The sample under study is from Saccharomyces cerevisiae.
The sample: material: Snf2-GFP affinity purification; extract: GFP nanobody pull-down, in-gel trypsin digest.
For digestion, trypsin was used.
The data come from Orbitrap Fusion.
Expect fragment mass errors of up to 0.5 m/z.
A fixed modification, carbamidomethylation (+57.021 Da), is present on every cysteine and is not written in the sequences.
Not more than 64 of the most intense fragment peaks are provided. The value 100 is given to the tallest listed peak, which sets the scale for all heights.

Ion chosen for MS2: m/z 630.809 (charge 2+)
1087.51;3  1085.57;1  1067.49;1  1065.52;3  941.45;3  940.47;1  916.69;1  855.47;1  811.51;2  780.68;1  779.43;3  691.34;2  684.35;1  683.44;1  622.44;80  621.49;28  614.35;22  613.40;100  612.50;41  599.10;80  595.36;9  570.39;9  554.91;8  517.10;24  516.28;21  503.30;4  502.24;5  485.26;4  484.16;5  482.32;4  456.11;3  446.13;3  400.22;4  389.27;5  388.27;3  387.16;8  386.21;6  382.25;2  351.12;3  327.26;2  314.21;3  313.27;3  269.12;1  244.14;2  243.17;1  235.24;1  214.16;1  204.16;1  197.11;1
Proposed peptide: [Formyl]-QRQELQM[Oxidation]QR
Estimated probability: 40%
Measured neutral mass: 1259.603 Da
Peak assignments: 621.49: prec-H2O²⁺; 570.39: b4; 1087.51: y8-NH3; 313.27: b2; 941.45: b7-NH3; 811.51: b6